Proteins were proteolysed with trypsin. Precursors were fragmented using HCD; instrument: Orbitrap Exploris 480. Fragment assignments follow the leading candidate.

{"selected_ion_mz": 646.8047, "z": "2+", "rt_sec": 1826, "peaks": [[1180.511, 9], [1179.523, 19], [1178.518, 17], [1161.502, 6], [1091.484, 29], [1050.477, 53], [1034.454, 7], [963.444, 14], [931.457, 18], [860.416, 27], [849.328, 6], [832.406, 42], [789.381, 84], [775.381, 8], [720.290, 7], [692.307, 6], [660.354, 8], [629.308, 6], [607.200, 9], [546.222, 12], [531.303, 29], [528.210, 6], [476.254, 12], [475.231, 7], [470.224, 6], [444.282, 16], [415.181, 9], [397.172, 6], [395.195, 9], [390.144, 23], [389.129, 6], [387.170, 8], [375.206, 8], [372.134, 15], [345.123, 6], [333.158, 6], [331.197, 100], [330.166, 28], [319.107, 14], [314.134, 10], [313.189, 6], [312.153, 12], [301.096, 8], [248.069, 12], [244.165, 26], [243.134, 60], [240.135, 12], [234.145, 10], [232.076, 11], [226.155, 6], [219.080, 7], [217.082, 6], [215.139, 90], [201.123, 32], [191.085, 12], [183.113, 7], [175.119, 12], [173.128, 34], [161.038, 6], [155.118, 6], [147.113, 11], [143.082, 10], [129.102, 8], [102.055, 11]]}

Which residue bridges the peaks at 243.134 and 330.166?
The gap comes to 87.032. The residue that fits is serine (S), residue mass 87.032.

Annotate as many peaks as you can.
y1 +K 147.113 | y2 +S 234.145 | y3 +P 331.197 | y4 +I 444.282 | y6 +TD 660.354 | y7 +D 775.381 | y8 +G 832.406 | y9 +M 963.444 | y10 +S 1050.477 | y11 +E 1179.523 | b2 +LE 243.134 | b3 +S 330.166 | b8 849.328 | y1-H2O 129.102 | y3-H2O 313.189 | y11-H2O 1161.502 | b3-H2O 312.153 | a2 215.139 | int SM-CO 191.085 | int ES 217.082 | int SM 219.080 | int GDTD 389.129 | imm(E) 102.055

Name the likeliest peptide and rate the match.
LESMGDTDIPSK
Posterior probability: 0.99

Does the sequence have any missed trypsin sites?
Zero.